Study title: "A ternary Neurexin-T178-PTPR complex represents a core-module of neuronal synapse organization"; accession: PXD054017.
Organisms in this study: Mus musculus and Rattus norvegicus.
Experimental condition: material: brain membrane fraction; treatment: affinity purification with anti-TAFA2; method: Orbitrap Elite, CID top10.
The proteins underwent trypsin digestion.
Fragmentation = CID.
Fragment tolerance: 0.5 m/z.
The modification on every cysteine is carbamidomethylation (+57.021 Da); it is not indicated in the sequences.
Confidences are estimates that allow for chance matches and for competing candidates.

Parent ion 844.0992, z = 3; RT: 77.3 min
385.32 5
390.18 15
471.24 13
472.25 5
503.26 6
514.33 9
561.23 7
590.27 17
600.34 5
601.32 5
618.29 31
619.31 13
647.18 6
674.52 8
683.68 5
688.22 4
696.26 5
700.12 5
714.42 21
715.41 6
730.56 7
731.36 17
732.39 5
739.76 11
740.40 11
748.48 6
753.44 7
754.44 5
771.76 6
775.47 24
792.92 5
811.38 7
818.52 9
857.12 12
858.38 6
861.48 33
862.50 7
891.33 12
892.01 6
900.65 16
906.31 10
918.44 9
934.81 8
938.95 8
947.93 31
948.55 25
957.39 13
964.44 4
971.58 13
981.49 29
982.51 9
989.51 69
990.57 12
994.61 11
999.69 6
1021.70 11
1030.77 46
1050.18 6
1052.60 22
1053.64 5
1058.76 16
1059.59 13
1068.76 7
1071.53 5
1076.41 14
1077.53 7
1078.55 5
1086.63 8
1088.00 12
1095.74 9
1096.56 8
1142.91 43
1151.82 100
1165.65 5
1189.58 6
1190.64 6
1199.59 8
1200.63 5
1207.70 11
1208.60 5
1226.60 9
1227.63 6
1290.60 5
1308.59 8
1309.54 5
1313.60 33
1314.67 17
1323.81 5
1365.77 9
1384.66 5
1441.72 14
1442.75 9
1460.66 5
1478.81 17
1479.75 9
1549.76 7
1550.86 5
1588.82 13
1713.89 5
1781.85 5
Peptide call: ISAIESLFGASMTGIAYSLFGGQPL, firm, 99%
Modifications: none
Formula: C116H180N26O35S
Calculated monoisotopic mass: 2529.2825 Da
Precursor error: -2.7 ppm
Share of listed intensity explained: 65%
Stretches of unproven order: I1-I4, S6-L7, P24-L25
Interpreted peaks: y5 (471.24); y6 (618.29); y7 (731.36); y8 (818.52); y9 (981.49); y10 (1052.60); y11 (1165.65); y13 (1323.81); b4 (385.32); b5 (514.33); b7 (714.42); b8 (861.48); b9 (918.44); b10 (989.51); b11 (1076.41); b12 (1207.70); b13 (1308.59); b14 (1365.77); b15 (1478.81); b15 2+ (739.76); b16 (1549.76); b16 2+ (775.47); b17 2+ (857.12); b18 2+ (900.65); b19 2+ (957.39); b20 2+ (1030.77); b22 2+ (1088.00); b23 2+ (1151.82); y6-H2O (600.34); y9-NH3 (964.44); b10-H2O (971.58); b12-H2O (1189.58); b13-H2O (1290.60); b18-H2O (1781.85); b19-H2O 2+ (947.93); b20-H2O 2+ (1021.70); b21-H2O 2+ (1050.18); b23-H2O 2+ (1142.91); y5 isotope (472.25); y6 isotope (619.31); b7 isotope (715.41); y7 isotope (732.39); b8 isotope (862.50); y9 isotope (982.51); b10 isotope (990.57); y10 isotope (1053.64); b11 isotope (1077.53); b12-H2O isotope (1190.64); b12 isotope (1208.60); b13 isotope (1309.54); b15 isotope (1479.75); b16 isotope (1550.86)